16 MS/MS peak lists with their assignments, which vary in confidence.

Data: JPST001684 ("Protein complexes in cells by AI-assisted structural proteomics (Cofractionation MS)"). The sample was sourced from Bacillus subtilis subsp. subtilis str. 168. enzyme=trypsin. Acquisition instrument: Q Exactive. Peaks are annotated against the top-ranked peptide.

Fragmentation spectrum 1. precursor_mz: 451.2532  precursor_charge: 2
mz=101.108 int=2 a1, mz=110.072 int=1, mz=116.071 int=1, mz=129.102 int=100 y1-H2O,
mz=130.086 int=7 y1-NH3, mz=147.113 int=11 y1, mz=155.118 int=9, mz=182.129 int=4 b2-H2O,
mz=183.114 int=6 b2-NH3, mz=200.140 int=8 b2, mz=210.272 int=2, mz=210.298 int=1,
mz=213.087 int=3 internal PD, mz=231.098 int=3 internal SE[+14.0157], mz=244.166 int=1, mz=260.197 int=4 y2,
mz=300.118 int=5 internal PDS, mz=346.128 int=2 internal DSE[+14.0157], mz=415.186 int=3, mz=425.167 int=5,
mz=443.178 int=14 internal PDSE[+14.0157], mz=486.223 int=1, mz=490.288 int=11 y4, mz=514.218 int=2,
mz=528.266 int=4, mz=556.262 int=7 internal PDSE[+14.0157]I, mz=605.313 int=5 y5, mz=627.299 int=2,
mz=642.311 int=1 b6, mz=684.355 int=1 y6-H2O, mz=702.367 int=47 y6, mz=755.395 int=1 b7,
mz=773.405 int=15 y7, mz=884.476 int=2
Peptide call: KAPDSE[+14.0157]IK
Confidence: 0.85
Runners-up: another sequence or form (prob. 0.15)
Elemental formula: C39H68N10O14
Matched intensity: 88%
Bonds covered: 6 of 7
Order taken from the database: S5-E6

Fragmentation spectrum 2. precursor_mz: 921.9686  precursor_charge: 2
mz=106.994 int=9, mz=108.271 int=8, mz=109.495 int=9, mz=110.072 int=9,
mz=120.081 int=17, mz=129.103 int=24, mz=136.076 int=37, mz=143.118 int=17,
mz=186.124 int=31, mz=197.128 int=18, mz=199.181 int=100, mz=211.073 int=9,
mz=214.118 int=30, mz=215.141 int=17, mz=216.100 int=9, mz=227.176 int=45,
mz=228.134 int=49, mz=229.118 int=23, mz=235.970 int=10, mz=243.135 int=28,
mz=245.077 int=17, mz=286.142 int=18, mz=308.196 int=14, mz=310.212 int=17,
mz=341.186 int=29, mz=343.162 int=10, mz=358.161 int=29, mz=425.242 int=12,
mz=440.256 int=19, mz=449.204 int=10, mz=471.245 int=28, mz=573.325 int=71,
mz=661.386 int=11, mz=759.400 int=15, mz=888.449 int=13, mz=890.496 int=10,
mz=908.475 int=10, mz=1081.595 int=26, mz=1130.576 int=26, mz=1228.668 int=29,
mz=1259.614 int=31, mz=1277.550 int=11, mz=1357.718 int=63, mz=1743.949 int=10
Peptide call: none found

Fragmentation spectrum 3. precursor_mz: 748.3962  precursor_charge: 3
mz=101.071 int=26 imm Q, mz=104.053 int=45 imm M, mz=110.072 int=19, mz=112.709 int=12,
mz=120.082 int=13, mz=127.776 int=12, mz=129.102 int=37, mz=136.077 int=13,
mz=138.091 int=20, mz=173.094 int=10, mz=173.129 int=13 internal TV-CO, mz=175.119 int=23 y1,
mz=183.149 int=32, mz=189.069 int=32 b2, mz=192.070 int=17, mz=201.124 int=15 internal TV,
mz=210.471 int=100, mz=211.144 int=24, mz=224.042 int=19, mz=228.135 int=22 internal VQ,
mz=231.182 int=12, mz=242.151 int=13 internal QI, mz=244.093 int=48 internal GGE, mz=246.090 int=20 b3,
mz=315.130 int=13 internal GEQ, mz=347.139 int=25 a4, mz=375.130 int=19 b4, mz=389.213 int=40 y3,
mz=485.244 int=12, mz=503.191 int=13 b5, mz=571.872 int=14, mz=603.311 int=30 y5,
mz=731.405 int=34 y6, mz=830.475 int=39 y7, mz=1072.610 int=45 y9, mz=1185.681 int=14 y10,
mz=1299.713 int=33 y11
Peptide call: MGGEQITVQNLEIVKVDAE[+14.0157]R
Confidence: 0.85
Runners-up: another sequence or form (prob. 0.15)
Elemental formula: C95H163N27O33S
Matched intensity: 61%
Bonds covered: 12 of 19
Order taken from the database: M1-G2, I6-Q9, E12-I13, V16-D17, A18-E19

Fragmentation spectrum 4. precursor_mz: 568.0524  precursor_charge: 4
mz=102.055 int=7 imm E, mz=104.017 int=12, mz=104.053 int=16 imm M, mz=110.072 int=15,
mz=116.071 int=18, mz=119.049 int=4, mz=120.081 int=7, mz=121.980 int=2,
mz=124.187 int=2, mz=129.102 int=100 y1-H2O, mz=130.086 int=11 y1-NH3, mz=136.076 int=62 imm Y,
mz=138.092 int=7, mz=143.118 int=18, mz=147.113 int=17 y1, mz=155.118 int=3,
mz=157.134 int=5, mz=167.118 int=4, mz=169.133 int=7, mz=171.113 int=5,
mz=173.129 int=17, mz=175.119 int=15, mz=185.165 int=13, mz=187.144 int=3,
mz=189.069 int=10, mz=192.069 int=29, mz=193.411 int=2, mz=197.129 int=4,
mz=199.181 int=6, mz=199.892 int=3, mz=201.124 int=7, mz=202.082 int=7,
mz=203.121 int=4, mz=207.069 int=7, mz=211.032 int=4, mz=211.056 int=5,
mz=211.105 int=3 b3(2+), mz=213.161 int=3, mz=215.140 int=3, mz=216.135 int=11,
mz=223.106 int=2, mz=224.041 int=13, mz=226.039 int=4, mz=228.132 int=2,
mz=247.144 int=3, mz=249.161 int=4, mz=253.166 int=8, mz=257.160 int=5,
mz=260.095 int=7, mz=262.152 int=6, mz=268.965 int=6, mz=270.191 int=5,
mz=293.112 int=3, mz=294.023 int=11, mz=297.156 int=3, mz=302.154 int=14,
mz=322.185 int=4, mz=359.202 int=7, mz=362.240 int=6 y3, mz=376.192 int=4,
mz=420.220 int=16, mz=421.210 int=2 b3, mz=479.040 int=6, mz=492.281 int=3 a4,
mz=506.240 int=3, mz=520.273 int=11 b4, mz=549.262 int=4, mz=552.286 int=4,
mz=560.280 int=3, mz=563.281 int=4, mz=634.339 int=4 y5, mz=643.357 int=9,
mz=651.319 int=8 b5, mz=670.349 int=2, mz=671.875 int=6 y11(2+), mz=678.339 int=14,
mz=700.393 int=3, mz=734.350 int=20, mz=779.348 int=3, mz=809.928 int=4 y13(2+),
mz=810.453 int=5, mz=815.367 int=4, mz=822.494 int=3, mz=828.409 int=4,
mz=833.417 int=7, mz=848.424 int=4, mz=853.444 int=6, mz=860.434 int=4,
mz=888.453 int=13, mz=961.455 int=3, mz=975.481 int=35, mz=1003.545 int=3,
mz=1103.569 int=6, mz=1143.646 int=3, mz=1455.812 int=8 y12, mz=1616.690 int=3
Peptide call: KYEVMYIIRPNIDE[+14.0157]ESKK
Confidence: 0.20
Runners-up: KYEVMYIIRPNIDEE[+14.0157]SKK (prob. 0.20); another sequence or form (prob. 0.60)
Same sequence; the site is what is uncertain.

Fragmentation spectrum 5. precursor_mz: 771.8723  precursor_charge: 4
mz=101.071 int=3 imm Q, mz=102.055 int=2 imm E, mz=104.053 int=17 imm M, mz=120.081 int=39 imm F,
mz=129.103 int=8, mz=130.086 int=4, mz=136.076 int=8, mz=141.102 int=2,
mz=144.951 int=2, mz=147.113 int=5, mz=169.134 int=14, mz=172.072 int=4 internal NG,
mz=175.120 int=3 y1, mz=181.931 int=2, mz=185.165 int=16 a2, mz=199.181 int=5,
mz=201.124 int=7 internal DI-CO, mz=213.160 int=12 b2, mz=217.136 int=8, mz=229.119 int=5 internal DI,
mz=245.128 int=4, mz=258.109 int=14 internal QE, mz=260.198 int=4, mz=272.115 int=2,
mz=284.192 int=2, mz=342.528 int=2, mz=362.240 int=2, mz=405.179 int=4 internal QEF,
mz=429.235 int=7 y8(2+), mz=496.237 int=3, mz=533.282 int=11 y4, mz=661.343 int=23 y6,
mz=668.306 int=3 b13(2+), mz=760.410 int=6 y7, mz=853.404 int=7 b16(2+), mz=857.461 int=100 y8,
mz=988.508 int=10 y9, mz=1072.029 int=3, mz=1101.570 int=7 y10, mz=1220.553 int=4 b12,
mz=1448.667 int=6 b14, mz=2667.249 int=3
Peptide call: IVNGGEHADNNVDIQEFMIMPVGAPNFR
Confidence: 0.90
Elemental formula: C134H206N38O42S2
Matched intensity: 79%
Bonds covered: 12 of 27
Order taken from the database: I1-V2, N3-V12, Q15-E16, F17-M18, G23-A24, P25-F27

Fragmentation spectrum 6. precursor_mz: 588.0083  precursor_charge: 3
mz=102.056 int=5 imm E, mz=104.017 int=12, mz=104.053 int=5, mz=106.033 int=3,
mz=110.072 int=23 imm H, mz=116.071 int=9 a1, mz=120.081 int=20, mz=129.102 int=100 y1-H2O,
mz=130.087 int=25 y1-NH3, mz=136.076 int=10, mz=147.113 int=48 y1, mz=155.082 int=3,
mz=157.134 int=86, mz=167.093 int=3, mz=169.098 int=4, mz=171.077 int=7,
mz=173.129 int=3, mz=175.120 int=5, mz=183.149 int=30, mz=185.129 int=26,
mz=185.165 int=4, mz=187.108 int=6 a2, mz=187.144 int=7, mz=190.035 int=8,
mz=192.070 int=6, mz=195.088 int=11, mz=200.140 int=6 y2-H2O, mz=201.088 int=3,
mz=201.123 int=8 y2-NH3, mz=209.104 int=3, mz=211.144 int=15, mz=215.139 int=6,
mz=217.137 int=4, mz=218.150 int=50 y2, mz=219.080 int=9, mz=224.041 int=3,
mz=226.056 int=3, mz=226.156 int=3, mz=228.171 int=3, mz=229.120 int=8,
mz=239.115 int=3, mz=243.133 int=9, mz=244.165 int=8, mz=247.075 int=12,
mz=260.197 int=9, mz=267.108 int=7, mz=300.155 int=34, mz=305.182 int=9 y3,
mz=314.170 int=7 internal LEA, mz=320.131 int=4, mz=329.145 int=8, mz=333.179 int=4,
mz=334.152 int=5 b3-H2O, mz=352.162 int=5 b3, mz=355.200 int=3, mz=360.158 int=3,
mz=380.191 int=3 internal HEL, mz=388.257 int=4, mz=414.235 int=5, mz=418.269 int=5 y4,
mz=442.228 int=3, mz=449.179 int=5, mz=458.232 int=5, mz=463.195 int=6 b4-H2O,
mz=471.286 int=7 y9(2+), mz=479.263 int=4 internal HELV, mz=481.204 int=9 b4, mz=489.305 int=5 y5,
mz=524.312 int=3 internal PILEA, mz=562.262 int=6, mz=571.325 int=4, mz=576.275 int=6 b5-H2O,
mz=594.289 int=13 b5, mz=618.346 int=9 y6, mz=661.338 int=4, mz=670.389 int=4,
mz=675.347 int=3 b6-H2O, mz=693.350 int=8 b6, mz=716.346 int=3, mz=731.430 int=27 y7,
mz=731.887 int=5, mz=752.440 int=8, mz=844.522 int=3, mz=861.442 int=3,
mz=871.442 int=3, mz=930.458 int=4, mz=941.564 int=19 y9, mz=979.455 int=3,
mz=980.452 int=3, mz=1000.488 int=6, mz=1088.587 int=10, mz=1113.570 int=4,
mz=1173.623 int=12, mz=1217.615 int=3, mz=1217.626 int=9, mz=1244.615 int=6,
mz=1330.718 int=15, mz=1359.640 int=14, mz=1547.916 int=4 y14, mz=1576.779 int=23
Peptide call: E[+14.0157]AHELVKPILEAISAK
Confidence: 0.80
Runners-up: another sequence or form (prob. 0.20)

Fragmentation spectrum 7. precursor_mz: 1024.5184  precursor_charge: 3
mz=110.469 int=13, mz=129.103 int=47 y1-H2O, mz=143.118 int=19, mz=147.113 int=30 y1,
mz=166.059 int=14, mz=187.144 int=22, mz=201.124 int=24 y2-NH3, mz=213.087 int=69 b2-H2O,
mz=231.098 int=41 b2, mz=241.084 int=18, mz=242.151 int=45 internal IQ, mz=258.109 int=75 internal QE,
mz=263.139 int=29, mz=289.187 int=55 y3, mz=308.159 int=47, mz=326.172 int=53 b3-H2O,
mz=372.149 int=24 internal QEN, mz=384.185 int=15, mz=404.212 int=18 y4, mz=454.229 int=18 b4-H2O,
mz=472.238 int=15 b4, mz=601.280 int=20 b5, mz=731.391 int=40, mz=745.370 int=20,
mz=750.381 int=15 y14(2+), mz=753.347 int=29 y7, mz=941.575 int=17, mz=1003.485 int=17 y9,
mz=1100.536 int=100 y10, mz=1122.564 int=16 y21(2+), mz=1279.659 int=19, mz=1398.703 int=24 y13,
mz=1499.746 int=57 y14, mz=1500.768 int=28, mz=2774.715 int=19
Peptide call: ETIQENLSNSLMLVTALNPHIGYEN[+0.9840]AAK
Confidence: 0.90
Elemental formula: C133H215N35O46S
Matched intensity: 71%
Bonds covered: 12 of 27
Order taken from the database: E1-T2, I3-Q4, N6-L7, S8-V14, A16-N18, H20-I21, G22-E24

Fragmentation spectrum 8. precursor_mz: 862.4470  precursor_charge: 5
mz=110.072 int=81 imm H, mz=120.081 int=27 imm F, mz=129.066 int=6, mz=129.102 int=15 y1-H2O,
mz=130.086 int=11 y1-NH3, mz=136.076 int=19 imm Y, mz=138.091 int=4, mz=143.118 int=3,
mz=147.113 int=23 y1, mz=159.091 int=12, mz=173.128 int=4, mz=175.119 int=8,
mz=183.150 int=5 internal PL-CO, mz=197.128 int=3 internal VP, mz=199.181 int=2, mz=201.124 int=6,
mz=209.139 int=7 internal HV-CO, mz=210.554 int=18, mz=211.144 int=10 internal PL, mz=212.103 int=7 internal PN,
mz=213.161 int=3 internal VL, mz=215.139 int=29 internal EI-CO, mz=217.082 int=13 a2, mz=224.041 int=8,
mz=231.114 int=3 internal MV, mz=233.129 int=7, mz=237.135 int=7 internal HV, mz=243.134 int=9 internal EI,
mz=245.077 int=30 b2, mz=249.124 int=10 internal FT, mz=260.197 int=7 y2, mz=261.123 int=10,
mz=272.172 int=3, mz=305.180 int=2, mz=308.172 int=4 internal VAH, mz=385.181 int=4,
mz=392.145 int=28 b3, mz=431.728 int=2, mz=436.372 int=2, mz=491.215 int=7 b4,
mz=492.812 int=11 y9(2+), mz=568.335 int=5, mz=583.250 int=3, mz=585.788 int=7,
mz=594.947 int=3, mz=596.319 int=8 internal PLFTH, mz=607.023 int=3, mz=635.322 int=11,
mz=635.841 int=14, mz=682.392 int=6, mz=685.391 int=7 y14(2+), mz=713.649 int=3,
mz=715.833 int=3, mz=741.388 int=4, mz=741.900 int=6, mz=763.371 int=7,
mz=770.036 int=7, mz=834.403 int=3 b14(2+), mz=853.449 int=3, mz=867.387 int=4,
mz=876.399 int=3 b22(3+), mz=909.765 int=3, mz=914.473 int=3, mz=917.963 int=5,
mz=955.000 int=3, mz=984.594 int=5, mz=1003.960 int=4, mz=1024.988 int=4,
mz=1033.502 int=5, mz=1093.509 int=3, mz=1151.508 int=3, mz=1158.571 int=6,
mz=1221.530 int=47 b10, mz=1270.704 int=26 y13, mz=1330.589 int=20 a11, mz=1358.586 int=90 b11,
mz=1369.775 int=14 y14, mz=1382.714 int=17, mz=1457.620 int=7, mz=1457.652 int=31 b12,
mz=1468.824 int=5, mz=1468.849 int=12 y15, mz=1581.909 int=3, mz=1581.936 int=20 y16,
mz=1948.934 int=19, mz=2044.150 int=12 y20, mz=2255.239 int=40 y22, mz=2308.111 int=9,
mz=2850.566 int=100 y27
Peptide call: DEFVYHEMVAHVPLFTHPNPEHVLVVGGGDGGVIREILK as its M+1 isotope
Confidence: 0.90
Elemental formula: C197H300N52O55S
Matched intensity: 73%
Bonds covered: 17 of 38
Order taken from the database: D1-E2, Y5-A10, P13-L14, F15-H17, P18-N19, P20-H22, G27-D30, G31-I37

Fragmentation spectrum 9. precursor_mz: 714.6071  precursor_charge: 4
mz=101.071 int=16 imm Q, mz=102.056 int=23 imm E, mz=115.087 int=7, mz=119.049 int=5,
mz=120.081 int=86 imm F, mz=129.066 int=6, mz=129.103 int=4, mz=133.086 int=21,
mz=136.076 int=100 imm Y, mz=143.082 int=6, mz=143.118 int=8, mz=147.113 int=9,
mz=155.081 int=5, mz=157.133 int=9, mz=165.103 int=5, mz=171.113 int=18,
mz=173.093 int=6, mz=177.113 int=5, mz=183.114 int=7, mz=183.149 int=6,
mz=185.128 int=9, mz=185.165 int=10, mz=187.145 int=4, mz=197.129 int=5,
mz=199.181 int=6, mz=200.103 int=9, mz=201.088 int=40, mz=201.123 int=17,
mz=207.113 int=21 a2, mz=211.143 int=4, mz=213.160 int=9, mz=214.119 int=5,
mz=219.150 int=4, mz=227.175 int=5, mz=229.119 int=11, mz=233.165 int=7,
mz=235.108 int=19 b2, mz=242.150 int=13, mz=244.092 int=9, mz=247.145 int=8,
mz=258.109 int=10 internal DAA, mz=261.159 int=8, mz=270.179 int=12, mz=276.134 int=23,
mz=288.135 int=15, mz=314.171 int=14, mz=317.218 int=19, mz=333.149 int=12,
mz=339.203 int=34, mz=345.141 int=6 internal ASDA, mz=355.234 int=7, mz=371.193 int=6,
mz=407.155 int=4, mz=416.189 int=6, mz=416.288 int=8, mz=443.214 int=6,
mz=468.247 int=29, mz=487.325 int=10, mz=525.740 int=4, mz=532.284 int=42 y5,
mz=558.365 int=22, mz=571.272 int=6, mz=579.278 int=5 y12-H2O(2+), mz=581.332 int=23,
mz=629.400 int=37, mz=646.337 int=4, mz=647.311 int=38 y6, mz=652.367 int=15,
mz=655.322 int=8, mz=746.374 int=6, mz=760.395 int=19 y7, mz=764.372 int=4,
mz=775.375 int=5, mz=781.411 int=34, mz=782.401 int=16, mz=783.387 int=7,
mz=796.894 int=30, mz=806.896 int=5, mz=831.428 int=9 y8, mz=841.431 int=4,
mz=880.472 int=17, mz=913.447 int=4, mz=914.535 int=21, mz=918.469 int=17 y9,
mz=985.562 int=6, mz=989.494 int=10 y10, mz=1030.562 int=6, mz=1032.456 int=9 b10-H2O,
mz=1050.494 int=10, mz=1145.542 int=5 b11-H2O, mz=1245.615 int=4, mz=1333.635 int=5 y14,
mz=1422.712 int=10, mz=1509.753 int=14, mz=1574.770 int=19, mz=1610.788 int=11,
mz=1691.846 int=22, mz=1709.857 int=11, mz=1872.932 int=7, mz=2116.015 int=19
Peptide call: YATAEEVANTIVFLASDAASAIN[+0.9840]GTAQR
Confidence: 0.90
Elemental formula: C123H195N33O45
Matched intensity: 32%
Bonds covered: 8 of 27
Order taken from the database: Y1-A2, T3-L14, A15-A18, G24-R28

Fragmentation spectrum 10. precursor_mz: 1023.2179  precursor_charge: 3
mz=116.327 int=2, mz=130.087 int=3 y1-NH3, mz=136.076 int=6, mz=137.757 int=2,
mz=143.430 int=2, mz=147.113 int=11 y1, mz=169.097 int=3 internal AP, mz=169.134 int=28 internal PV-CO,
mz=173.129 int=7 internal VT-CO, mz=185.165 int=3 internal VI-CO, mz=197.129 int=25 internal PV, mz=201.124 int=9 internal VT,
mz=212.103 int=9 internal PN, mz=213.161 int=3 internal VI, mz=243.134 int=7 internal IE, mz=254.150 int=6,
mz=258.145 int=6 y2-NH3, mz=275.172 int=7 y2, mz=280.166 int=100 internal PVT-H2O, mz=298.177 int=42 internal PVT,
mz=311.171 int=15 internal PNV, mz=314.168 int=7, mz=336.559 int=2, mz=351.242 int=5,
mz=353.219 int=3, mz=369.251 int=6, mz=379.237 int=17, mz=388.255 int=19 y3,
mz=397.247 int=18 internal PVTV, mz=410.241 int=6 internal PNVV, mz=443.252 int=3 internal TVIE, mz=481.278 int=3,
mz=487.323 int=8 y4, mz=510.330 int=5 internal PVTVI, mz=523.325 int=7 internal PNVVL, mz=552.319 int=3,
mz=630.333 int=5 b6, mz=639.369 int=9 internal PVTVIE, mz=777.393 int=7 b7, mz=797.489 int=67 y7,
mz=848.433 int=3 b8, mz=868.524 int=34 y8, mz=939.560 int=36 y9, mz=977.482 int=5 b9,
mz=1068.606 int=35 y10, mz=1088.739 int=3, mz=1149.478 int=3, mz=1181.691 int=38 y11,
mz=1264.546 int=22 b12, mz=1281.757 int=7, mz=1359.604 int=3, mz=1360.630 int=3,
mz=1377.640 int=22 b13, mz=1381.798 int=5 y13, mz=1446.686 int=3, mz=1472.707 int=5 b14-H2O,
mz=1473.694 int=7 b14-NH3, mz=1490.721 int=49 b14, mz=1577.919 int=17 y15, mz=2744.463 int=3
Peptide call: IGMTQVFAEN[+0.9840]GDLIPVTVIEAAPNVVLQK
Confidence: 0.95
Elemental formula: C138H227N33O43S
Matched intensity: 89%
Bonds covered: 17 of 28
Order taken from the database: I1-V6, N10-D12, P15-V16, T17-V18, P23-V25

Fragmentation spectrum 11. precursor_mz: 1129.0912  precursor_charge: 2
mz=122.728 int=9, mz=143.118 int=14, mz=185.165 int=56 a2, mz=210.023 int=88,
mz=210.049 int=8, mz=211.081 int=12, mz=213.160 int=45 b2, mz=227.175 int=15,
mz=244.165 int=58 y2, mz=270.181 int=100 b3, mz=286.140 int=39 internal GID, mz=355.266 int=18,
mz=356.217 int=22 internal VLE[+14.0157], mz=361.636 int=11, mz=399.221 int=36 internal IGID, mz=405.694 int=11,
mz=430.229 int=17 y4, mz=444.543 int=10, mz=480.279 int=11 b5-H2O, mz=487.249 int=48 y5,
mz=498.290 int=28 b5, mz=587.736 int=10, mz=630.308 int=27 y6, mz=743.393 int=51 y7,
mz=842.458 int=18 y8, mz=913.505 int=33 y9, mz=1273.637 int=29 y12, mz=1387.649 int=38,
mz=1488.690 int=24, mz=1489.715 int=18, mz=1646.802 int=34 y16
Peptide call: VIGIDLGTTNSC[+71.0371]VAVLE[+14.0157]GGEPK
Confidence: 0.40
Runners-up: another sequence or form (prob. 0.60)

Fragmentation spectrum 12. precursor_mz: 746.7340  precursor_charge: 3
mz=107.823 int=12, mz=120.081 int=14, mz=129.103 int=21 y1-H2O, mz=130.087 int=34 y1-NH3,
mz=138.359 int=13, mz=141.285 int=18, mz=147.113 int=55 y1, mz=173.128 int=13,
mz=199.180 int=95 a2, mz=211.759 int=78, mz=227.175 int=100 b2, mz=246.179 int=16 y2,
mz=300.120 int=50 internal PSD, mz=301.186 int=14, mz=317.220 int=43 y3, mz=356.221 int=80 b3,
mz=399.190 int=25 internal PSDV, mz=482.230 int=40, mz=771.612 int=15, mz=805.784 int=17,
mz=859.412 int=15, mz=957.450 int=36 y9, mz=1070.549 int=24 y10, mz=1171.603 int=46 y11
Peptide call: LLEIPSDVTVTLNDNN[-17.0265]TVAVK
Confidence: 0.15
Runners-up: LLEIPSDVTVTLNDN[-17.0265]NTVAVK (prob. 0.10); LLEIPSDVTVTLN[-17.0265]DNNTVAVK (prob. 0.10); another sequence or form (prob. 0.65)
Same sequence; the site is what is uncertain.

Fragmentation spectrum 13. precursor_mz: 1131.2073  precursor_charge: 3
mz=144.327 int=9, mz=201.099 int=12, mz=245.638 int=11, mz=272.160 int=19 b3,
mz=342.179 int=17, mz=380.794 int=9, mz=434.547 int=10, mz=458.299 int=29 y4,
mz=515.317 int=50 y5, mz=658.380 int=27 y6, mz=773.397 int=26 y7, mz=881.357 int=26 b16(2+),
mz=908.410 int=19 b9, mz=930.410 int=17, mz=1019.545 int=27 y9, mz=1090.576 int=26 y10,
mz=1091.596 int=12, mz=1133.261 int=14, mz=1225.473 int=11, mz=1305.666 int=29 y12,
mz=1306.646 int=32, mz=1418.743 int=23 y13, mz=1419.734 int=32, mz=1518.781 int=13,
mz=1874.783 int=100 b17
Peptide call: SAIANAEHNYEM[+15.9949]DANNLVISQAFVDE[+14.0157]GPTLK
Confidence: 0.35
Runners-up: another sequence or form (prob. 0.65)

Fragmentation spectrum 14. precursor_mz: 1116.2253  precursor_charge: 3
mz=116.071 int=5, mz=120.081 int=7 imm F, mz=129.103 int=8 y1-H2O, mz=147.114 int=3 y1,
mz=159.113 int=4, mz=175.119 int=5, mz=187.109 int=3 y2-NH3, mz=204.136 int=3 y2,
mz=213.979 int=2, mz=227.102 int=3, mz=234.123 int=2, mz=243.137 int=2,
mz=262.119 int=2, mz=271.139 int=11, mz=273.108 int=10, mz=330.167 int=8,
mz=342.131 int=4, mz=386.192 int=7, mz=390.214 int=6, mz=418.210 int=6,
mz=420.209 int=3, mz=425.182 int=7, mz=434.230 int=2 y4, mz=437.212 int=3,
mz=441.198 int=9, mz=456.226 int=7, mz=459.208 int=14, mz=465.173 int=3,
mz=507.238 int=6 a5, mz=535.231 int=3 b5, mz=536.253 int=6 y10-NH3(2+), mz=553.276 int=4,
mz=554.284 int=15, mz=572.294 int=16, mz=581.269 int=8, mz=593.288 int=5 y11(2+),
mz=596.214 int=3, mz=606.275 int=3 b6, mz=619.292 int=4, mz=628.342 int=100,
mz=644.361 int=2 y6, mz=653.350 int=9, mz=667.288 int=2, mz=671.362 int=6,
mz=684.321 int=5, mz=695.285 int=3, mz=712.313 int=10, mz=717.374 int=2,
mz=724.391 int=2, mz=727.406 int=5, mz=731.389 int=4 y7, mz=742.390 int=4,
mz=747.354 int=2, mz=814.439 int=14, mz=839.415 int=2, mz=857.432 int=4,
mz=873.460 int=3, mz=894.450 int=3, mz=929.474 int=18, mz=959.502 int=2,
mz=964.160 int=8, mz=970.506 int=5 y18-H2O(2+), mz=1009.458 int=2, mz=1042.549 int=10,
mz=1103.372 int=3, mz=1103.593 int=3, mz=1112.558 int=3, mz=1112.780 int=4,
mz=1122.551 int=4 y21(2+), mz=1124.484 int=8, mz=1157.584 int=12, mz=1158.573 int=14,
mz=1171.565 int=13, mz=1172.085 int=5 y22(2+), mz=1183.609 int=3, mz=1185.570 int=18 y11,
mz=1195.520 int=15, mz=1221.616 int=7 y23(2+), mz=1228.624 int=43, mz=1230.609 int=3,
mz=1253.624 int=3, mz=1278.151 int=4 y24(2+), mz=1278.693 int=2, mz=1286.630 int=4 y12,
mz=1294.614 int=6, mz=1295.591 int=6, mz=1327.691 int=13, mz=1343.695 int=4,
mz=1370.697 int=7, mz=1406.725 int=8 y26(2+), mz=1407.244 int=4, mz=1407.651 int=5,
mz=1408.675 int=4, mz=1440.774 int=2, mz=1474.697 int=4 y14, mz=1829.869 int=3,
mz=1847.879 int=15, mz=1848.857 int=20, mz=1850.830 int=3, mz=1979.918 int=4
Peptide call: FGSGWAWLVVNN[+0.9840]GKLEITSTPNQDSPLTEGK
Confidence: 0.75
Runners-up: FGSGWAWLVVN[+0.9840]NGKLEITSTPNQDSPLTEGK (prob. 0.15)
Same sequence; the site is what is uncertain.

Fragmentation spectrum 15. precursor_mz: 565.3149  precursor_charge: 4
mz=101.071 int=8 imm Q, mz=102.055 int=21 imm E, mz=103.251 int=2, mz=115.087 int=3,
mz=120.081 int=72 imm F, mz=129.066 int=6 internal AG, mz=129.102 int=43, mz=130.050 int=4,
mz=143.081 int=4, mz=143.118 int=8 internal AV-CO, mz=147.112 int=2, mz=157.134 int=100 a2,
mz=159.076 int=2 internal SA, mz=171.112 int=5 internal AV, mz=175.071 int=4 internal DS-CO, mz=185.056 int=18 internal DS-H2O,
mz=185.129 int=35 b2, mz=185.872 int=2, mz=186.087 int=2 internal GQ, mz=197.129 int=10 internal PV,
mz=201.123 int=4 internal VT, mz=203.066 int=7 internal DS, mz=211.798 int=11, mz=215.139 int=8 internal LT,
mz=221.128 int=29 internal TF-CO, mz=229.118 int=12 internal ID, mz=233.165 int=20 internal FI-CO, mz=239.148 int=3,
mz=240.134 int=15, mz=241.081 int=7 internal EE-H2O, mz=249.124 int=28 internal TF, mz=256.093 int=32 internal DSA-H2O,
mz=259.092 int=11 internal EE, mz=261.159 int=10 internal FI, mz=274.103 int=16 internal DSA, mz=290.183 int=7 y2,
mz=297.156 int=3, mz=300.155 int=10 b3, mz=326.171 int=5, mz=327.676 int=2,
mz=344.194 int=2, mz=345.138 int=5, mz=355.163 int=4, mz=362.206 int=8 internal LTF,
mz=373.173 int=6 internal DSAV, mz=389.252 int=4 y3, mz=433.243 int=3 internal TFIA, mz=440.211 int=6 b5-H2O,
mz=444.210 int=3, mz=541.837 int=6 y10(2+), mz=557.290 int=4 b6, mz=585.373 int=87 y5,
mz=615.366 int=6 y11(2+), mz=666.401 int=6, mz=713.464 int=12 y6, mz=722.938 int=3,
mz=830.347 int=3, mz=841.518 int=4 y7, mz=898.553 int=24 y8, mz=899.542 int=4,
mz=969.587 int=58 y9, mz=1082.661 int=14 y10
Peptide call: AIDSAVEELTFIAGQKPVVTR[+14.0157]
Confidence: 0.90
Elemental formula: C101H168N26O32
Matched intensity: 85%
Bonds covered: 12 of 20
Order taken from the database: A1-I2, S4-V6, E7-T10, P17-V18, T20-R21

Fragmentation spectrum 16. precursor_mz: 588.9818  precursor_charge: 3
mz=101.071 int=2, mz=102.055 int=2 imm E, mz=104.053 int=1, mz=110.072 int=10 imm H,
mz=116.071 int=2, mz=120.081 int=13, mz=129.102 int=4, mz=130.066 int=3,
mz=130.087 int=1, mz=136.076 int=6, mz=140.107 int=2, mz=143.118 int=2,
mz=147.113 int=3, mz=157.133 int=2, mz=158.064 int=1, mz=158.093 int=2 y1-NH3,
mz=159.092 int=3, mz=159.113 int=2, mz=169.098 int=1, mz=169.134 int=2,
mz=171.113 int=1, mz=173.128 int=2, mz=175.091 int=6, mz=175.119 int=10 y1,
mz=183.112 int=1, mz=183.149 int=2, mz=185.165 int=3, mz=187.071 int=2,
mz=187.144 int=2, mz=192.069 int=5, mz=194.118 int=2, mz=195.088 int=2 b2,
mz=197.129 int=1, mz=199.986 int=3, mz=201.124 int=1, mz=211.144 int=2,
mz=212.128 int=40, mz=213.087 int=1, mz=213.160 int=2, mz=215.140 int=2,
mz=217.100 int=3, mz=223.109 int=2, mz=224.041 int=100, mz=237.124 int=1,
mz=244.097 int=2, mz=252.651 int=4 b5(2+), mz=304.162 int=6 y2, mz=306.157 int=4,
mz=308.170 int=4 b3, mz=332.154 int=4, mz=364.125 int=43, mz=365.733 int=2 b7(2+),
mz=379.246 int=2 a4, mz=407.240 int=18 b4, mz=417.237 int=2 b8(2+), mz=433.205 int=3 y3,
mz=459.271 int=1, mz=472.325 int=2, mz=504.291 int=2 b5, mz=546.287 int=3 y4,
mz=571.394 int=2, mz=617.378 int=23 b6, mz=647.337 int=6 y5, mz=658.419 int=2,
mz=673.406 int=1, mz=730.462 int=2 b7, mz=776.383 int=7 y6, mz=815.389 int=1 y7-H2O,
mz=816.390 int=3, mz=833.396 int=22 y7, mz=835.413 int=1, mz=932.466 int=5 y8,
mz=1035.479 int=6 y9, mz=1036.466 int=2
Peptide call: HGIVPIICVGETLEER
Confidence: 0.90